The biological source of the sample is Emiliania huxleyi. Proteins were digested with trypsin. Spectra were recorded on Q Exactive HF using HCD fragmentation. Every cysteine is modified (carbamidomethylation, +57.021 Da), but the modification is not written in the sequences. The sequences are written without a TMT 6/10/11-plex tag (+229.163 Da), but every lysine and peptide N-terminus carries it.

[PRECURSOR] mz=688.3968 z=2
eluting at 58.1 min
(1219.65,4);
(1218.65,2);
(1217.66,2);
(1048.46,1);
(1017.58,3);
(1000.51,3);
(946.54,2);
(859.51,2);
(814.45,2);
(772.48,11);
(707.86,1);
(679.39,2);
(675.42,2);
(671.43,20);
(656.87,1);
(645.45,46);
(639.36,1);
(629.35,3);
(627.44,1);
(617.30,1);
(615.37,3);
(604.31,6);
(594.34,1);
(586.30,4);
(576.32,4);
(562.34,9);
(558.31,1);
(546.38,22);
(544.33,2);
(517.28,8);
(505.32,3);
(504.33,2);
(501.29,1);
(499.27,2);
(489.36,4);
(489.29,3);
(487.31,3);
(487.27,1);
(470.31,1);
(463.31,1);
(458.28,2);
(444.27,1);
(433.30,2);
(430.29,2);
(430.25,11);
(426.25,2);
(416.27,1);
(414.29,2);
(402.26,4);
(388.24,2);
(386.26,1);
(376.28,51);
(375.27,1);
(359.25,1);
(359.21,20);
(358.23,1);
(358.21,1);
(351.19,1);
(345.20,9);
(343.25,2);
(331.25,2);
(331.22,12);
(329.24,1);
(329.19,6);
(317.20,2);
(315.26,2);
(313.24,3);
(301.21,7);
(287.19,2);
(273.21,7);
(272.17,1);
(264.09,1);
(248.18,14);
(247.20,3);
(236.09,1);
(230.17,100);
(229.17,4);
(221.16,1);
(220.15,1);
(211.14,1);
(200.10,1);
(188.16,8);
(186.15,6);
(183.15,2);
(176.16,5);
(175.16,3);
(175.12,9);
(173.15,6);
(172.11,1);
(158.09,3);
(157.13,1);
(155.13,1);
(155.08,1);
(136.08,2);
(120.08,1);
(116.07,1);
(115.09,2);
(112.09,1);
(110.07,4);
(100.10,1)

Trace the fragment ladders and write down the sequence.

The precursor has m/z 688.3968 and charge 2+, which gives a neutral mass of 1374.779 Da.

y series, read from the C-terminus, beginning at water plus a proton (19.018):
y1 376.28: +357.26 = K(+229.16)
y2 505.32: +129.04 = E
y3 562.34: +57.02 = G
y4 675.42: +113.08 = L/I
y5 772.48: +97.06 = P
y6 859.51: +87.03 = S
y7 946.54: +87.03 = S
y8 1017.58: +71.04 = A
Last y ion to whole peptide (MH+): 358.21 = E with the terminal +229.16

From a start of one proton (1.007), the b ions read from the N-terminal end:
b1 359.21: +358.20 = E with the terminal +229.16
b2 430.25: +71.04 = A
b3 517.28: +87.03 = S
b4 604.31: +87.03 = S
b6 814.45: +210.14 = a mass that would fit L/I + P
b 1000.51: +186.06 = a mass that would fit W, or A + D, or E + G
From the last b ion to the whole peptide (MH+ - H2O): 357.27 = K(+229.16)

The peptide that matches is EASSPLGEK, with a calculated mass of 1374.776 Da. The ladders do not distinguish L from I.

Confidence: 99%
Fragment assignments:
* 230.17 = intact tag
* 331.22 = a1
* 359.21 = b1
* 359.25 = y1-NH3
* 376.28 = y1
* 402.26 = a2
* 430.25 = b2
* 487.31 = y2-H2O
* 489.29 = a3
* 499.27 = b3-H2O
* 505.32 = y2
* 517.28 = b3
* 544.33 = y3-H2O
* 562.34 = y3
* 576.32 = a4
* 586.30 = b4-H2O
* 604.31 = b4
* 675.42 = y4
* 679.39 = precursor-H2O++
* 772.48 = y5
* 814.45 = b6
* 859.51 = y6
* 946.54 = y7
* 1000.51 = b8
* 1017.58 = y8